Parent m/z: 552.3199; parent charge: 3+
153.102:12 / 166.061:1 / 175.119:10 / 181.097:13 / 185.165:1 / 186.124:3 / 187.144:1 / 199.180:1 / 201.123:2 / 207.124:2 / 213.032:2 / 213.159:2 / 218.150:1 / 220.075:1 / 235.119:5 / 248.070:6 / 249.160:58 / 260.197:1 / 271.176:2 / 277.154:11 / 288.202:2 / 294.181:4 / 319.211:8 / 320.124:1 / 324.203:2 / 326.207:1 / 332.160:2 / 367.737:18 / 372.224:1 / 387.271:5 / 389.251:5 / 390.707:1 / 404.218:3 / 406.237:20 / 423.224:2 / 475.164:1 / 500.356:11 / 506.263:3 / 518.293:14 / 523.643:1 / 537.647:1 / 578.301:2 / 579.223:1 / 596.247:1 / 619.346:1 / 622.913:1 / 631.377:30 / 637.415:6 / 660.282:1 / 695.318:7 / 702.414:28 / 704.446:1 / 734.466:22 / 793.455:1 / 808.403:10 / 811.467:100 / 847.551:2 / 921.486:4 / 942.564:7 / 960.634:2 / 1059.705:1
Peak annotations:
- 175.119: y1 +R
- 288.202: y2 +I
- 387.271: y3 +V
- 500.356: y4 +L
- 637.415: y5 +H
- 319.211: y5++
- 734.466: y6 +P
- 367.737: y6++
- 847.551: y7 +I
- 960.634: y8 +L
- 1059.705: y9 +V
- 622.913: y10++ +K[+57.0215]
- 704.446: y11++ +Y
- 248.070: b2 +SC[+57.0215]
- 596.247: b4 +YK[+57.0215]
- 695.318: b5 +V
- 808.403: b6 +L
- 921.486: b7 +I
- 578.301: b9++ +PH
- 271.176: y2-NH3
- 579.223: b4-NH3
- 220.075: a2
Best candidate: SC[+57.0215]YK[+57.0215]VLIPHLVIR (0.90)
PTMs: carbamidomethylation on C2 and carbamidomethylation on K4 | Chemical formula: C76H127N21O18S | Monoisotopic mass: 1653.9389 Da | Precursor mass error: -0.6 ppm | Share of listed intensity explained: 26% | Bonds covered: 11 of 12 | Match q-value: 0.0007 | Protein: Serine-protein kinase ATM (ATM, Q13315) | Organism: Homo sapiens

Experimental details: Organism(s): Homo sapiens. The sample: material: purified recombinant MRN complex with ATM and DNA; strain: Expi293F (expression host); treatment: BS3 crosslinking with 80 bp dsDNA, ATP and ATM; extract: in-gel trypsin digest. The protease used was trypsin. Data were collected on Orbitrap Exploris 480. Where isotope peaks gave a fragment's charge, it was converted to its singly charged m/z.